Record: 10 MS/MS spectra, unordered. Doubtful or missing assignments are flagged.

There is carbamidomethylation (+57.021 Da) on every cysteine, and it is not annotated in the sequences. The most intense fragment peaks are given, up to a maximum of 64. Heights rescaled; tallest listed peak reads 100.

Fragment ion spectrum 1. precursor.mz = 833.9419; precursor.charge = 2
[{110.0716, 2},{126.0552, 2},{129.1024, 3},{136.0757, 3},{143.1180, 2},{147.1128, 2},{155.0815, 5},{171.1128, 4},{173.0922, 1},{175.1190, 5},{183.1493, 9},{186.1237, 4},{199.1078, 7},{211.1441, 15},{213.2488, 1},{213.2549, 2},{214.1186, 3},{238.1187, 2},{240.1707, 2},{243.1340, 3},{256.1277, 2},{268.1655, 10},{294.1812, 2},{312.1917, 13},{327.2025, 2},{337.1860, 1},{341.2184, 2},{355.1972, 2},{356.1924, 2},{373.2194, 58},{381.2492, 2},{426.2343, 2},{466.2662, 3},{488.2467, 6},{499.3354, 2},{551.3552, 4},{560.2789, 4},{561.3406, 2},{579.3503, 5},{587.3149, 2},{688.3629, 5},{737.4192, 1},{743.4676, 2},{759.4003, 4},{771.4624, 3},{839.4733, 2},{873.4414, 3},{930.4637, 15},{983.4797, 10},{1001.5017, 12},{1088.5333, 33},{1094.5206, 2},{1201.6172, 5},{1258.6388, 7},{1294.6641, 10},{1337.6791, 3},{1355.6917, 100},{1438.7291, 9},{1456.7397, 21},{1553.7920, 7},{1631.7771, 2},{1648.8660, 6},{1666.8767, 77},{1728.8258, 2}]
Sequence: unknown

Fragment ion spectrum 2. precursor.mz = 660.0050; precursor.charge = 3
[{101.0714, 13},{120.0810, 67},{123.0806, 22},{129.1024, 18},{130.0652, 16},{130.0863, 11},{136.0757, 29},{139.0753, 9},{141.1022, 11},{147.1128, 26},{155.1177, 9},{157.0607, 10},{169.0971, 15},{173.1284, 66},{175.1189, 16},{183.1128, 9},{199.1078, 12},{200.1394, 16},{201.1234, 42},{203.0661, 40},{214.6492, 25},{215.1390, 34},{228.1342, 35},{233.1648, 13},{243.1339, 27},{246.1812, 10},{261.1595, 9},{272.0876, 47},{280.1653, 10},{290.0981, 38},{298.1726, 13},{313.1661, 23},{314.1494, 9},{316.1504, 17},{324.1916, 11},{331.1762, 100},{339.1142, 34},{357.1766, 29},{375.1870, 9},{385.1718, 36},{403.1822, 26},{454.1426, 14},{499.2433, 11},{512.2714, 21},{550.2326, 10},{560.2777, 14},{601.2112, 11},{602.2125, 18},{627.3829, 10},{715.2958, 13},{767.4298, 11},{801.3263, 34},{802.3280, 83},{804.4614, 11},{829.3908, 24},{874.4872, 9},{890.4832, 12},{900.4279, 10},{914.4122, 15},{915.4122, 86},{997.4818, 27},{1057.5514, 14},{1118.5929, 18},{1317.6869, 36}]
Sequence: EIVQPTVVDPASFM[Oxidation]VW[Oxidation]K, probability 0.40
Peak labels:
* 101.0714 = Imm-Q
* 120.0810 = Imm-F
* 129.1024 = y1-H2O
* 130.0863 = y1-NH3
* 147.1128 = y1
* 215.1390 = a2
* 243.1339 = b2
* 324.1916 = b3-H2O
* 331.1762 = y2-H2O
* 499.2433 = y8++
* 767.4298 = b7
* 829.3908 = y6
* 900.4279 = y7
* 997.4818 = y8

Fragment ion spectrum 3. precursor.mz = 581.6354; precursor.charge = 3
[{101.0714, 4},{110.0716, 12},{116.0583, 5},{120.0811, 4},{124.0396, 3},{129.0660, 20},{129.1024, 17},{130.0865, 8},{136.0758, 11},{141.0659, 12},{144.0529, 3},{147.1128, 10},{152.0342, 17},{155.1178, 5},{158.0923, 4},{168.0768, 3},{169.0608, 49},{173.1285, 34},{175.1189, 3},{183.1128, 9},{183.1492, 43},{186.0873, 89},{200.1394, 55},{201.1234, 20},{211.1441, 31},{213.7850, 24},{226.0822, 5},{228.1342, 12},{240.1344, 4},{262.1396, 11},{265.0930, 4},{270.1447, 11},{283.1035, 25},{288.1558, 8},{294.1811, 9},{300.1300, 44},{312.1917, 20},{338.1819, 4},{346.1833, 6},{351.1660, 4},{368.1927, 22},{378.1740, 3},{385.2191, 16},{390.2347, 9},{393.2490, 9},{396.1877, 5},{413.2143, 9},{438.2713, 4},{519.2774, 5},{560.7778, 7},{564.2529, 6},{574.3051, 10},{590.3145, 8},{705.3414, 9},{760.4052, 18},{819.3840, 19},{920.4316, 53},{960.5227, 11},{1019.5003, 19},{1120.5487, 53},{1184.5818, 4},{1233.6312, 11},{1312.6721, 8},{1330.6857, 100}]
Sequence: GQNIPLTVTNDAEKDK, probability 0.99
Peak labels:
* 101.0714 = Imm-Q
* 129.1024 = y1-H2O
* 130.0865 = y1-NH3
* 147.1128 = y1
* 158.0923 = a2
* 168.0768 = b2-H2O
* 169.0608 = b2-NH3
* 173.1285 = int TV-CO
* 183.1128 = int TV-H2O
* 183.1492 = int IP-CO
* 186.0873 = b2
* 200.1394 = int NI-CO
* 201.1234 = int TV
* 211.1441 = int IP
* 228.1342 = int NI
* 262.1396 = y2
* 283.1035 = b3-NH3
* 294.1811 = int PLT-H2O
* 300.1300 = b3
* 312.1917 = int PLT
* 385.2191 = a4
* 390.2347 = y3
* 396.1877 = b4-NH3
* 413.2143 = b4
* 438.2713 = int NIPL
* 519.2774 = y4
* 560.7778 = y10++
* 590.3145 = y5
* 705.3414 = y6
* 819.3840 = y7
* 920.4316 = y8
* 1019.5003 = y9
* 1120.5487 = y10
* 1233.6312 = y11
* 1312.6721 = y12-H2O
* 1330.6857 = y12

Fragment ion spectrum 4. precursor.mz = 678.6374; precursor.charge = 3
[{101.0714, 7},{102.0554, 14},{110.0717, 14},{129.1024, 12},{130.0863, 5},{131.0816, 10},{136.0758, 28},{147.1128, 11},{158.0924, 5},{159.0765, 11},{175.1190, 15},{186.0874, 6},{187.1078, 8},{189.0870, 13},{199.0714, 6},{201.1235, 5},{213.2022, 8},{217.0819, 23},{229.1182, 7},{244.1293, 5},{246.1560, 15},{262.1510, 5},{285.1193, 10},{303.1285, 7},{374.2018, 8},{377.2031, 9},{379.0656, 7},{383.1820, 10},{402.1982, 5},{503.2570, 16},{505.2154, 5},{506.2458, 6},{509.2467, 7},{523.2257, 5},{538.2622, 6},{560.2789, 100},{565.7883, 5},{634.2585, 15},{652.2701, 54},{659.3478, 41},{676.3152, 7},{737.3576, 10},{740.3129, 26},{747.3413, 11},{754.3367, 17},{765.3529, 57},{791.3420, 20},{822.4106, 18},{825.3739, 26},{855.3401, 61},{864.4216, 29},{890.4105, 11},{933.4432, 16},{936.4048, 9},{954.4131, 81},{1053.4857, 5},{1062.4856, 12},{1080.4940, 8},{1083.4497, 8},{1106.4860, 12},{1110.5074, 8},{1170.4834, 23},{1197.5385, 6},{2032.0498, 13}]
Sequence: EHQQEIVSEVN[Deamidated]SM[Oxidation]ETEK, probability 0.99
Protein match: Eukaryotic translation initiation factor 5B (LOC107794762, A0A1S4A859)
Peak labels:
* 101.0714 = Imm-Q
* 102.0554 = a1
* 110.0717 = Imm-H
* 129.1024 = y1-H2O
* 130.0863 = y1-NH3
* 147.1128 = y1
* 187.1078 = int VS
* 189.0870 = int SE-CO
* 199.0714 = int SE-H2O
* 201.1235 = int EV-CO
* 217.0819 = int SE
* 229.1182 = int EV
* 377.2031 = y3
* 383.1820 = b6++
* 505.2154 = b4-H2O
* 506.2458 = y4
* 523.2257 = b4
* 634.2585 = b5-H2O
* 652.2701 = b5
* 676.3152 = y6-CH4SO
* 737.3576 = a6
* 740.3129 = y6
* 747.3413 = b6-H2O
* 765.3529 = b6
* 791.3420 = y7-CH4SO
* 855.3401 = y7
* 864.4216 = b7
* 890.4105 = y8-CH4SO
* 933.4432 = b8-H2O
* 936.4048 = y8-H2O
* 954.4131 = y8
* 1062.4856 = b9-H2O
* 1080.4940 = b9
* 1083.4497 = y9
* 1106.4860 = y10-CH4SO
* 1170.4834 = y10

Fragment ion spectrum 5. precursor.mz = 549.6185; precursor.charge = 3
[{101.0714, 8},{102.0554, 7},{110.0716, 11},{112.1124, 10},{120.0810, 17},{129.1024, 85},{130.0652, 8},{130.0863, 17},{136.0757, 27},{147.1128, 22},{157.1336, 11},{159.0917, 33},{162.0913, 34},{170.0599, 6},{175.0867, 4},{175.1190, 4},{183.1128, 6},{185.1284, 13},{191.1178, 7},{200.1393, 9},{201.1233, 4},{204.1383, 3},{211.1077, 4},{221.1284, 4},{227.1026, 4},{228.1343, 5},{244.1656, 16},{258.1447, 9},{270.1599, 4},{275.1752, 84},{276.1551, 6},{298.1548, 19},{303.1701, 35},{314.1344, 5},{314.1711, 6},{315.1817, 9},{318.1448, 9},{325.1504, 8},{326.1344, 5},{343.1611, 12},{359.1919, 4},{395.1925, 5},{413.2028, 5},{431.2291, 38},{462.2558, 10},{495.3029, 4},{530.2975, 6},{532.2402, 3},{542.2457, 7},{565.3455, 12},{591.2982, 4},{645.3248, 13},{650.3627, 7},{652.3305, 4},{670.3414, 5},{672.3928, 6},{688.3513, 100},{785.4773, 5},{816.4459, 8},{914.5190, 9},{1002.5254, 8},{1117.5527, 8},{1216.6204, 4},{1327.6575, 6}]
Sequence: [Delta:H(2)C(2)]-LYQVDWKPESVEK, probability 0.90
Peak labels:
* 101.0714 = Imm-Q
* 102.0554 = Imm-E
* 112.1124 = a1
* 129.1024 = y1-H2O
* 130.0863 = y1-NH3
* 136.0757 = Imm-Y
* 147.1128 = y1
* 159.0917 = Imm-W
* 200.1393 = int QV-CO
* 227.1026 = int PE
* 228.1343 = int QV
* 258.1447 = y2-H2O
* 275.1752 = a2
* 276.1551 = y2
* 303.1701 = b2
* 314.1344 = int PES
* 315.1817 = int WK
* 343.1611 = int QVD
* 413.2028 = int PESV
* 431.2291 = b3
* 462.2558 = y4
* 530.2975 = b4
* 542.2457 = int PESVE
* 591.2982 = y5
* 645.3248 = b5
* 670.3414 = y6-H2O
* 688.3513 = y6
* 816.4459 = y7
* 1002.5254 = y8
* 1117.5527 = y9
* 1216.6204 = y10
* 1327.6575 = y11-NH3

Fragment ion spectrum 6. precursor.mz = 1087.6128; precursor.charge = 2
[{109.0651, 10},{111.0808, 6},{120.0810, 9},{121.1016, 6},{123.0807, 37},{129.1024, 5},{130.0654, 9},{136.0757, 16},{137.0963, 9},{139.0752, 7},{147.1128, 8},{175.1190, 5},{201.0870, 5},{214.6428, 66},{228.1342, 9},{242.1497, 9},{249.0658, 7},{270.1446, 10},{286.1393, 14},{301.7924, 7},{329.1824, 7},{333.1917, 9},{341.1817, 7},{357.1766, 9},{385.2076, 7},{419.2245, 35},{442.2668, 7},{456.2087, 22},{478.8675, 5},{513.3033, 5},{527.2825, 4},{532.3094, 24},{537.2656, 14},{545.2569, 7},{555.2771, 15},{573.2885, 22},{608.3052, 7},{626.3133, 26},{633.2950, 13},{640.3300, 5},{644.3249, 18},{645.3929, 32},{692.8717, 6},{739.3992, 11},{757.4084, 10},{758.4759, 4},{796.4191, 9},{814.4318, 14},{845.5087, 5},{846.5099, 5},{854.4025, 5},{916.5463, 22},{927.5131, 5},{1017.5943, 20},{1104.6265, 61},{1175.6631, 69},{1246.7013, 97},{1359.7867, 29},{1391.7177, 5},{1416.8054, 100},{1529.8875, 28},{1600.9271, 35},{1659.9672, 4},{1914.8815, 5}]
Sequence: ADVSTVALGIAASTASIILGGGTK selected as M+1, probability 0.99
Peak labels:
* 129.1024 = y1-H2O
* 147.1128 = y1
* 228.1342 = int LGG
* 242.1497 = int ALG
* 286.1393 = b3
* 419.2245 = y5
* 456.2087 = b5-H2O
* 532.3094 = y6
* 555.2771 = b6-H2O
* 573.2885 = b6
* 626.3133 = b7-H2O
* 644.3249 = b7
* 645.3929 = y7
* 739.3992 = b8-H2O
* 757.4084 = b8
* 758.4759 = y8
* 796.4191 = b9-H2O
* 814.4318 = b9
* 845.5087 = y9
* 846.5099 = y9 iso1
* 916.5463 = y10
* 927.5131 = b10
* 1017.5943 = y11
* 1104.6265 = y12
* 1175.6631 = y13
* 1246.7013 = y14
* 1359.7867 = y15
* 1416.8054 = y16
* 1529.8875 = y17
* 1600.9271 = y18

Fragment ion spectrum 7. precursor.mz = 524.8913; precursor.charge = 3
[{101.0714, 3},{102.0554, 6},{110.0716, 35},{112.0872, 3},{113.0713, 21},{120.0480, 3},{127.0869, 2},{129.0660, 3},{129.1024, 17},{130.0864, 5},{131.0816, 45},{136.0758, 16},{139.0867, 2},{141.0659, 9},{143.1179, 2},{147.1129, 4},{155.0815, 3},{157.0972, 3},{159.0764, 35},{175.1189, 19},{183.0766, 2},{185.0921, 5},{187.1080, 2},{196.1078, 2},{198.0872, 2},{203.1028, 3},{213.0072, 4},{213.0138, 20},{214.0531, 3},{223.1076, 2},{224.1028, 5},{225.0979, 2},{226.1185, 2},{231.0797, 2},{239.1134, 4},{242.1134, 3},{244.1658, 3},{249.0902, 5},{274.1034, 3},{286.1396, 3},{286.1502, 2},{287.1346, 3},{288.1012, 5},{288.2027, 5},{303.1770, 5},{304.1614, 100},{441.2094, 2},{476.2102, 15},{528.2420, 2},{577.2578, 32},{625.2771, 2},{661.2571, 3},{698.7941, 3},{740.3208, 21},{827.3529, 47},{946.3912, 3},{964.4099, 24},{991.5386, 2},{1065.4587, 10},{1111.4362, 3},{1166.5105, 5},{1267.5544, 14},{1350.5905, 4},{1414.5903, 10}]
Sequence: GTM[Oxidation]TTTHSYTGDQ[Deamidated]R, probability 0.99
Peak labels:
* 110.0716 = Imm-H
* 112.0872 = Imm-R-NH3
* 131.0816 = a2
* 136.0758 = Imm-Y
* 141.0659 = b2-H2O
* 159.0764 = b2
* 175.1189 = y1
* 185.0921 = int TT-H2O
* 203.1028 = int TT
* 225.0979 = int HS
* 231.0797 = int TM[Oxidation]-H2O
* 239.1134 = int TH
* 242.1134 = b3-CH4SO
* 249.0902 = int TM[Oxidation]
* 274.1034 = int TGD
* 286.1502 = y2-H2O
* 287.1346 = y2-NH3
* 288.1012 = b3-H2O
* 304.1614 = y2
* 441.2094 = int TTTH
* 476.2102 = y4
* 577.2578 = y5
* 625.2771 = y11-H2O++
* 698.7941 = y12-H2O++
* 740.3208 = y6
* 827.3529 = y7
* 964.4099 = y8
* 1065.4587 = y9
* 1166.5105 = y10
* 1267.5544 = y11
* 1350.5905 = y12-CH4SO
* 1414.5903 = y12

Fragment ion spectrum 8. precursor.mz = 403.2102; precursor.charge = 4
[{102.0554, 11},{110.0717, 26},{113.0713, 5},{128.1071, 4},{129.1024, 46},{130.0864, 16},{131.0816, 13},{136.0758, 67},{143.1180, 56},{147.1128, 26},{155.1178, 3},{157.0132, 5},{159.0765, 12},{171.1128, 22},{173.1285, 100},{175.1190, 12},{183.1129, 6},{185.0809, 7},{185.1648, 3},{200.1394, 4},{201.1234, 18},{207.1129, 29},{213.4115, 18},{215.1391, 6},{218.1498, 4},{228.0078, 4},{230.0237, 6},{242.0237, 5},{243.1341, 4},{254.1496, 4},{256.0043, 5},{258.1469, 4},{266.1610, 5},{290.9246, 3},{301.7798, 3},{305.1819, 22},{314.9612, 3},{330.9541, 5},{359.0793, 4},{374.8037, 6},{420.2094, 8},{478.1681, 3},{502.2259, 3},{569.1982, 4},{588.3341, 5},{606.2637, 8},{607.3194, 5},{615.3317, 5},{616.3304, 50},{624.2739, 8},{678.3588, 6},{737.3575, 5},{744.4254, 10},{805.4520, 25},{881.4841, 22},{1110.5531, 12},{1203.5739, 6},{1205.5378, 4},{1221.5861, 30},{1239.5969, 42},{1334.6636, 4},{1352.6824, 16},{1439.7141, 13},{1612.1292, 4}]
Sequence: VASIEN[Deamidated]NHKPVDSAK, probability 0.50; else VASIENN[Deamidated]HKPVDSAK, probability 0.45
Protein match: Eukaryotic translation initiation factor 5B (LOC107794762, A0A1S4A859)
Peak labels, taking the likeliest candidate:
* 102.0554 = Imm-E
* 110.0717 = Imm-H
* 129.1024 = y1-H2O
* 130.0864 = y1-NH3
* 131.0816 = int AS-CO
* 143.1180 = a2
* 147.1128 = y1
* 159.0765 = int AS
* 171.1128 = b2
* 200.1394 = y2-H2O
* 201.1234 = y2-NH3
* 215.1391 = int IE-CO
* 218.1498 = y2
* 243.1341 = int IE
* 258.1469 = b3
* 266.1610 = int HK
* 305.1819 = y3
* 420.2094 = y4
* 616.3304 = y6
* 744.4254 = y7
* 881.4841 = y8
* 1110.5531 = y10
* 1221.5861 = y11-H2O
* 1239.5969 = y11
* 1334.6636 = y12-H2O
* 1352.6824 = y12
* 1439.7141 = y13

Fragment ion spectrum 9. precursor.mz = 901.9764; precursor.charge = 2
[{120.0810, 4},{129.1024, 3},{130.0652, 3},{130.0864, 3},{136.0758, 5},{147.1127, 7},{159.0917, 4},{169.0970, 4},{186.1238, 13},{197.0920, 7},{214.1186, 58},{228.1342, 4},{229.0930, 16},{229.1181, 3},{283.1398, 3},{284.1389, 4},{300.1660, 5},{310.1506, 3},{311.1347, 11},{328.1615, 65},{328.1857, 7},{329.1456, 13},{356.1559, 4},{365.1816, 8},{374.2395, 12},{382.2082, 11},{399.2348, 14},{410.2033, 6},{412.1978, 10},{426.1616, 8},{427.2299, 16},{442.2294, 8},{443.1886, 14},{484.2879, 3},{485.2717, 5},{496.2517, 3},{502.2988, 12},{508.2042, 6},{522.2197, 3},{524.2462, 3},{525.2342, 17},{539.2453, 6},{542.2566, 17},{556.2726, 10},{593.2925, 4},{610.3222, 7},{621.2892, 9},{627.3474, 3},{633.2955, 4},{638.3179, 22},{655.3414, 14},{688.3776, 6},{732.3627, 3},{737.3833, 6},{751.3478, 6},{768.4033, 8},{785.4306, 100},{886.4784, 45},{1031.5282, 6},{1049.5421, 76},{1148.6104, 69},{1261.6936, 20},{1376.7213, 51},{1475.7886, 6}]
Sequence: not identified

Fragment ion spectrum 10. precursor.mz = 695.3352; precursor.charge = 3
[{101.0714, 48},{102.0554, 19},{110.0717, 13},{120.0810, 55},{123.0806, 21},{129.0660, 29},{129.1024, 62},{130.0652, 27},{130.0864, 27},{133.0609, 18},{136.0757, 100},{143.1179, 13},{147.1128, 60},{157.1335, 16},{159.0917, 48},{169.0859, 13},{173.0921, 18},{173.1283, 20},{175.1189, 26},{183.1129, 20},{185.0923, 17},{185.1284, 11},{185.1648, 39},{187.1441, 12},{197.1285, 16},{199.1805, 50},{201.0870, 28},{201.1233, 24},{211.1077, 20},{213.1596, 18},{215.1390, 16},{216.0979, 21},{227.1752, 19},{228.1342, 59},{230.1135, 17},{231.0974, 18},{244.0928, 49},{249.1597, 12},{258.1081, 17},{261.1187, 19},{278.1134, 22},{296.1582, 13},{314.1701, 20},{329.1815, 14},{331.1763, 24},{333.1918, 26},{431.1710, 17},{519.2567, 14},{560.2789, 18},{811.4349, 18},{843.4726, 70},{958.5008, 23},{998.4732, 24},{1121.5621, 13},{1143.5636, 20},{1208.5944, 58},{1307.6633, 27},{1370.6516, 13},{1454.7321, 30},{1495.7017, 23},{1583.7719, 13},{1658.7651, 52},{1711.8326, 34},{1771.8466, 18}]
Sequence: AGDQGAEFVSYDPVKGEWK selected as M+1, probability 0.90
Peak labels:
* 101.0714 = a2
* 102.0554 = Imm-E
* 120.0810 = Imm-F
* 129.0660 = b2
* 129.1024 = y1-H2O
* 130.0864 = y1-NH3
* 136.0757 = Imm-Y
* 147.1128 = y1
* 159.0917 = Imm-W
* 173.0921 = int AE-CO
* 197.1285 = int PV
* 201.0870 = int AE
* 216.0979 = a3
* 244.0928 = b3
* 258.1081 = int GAE
* 333.1918 = y2
* 519.2567 = y4
* 843.4726 = y7
* 958.5008 = y8
* 1121.5621 = y9
* 1208.5944 = y10
* 1307.6633 = y11
* 1454.7321 = y12
* 1583.7719 = y13
* 1711.8326 = y15

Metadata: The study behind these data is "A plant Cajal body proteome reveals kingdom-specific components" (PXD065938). Sample organism: Nicotiana benthamiana. Digest: trypsin. Multiply charged fragments may be listed at their singly charged m/z, since the data were charge-deconvoluted.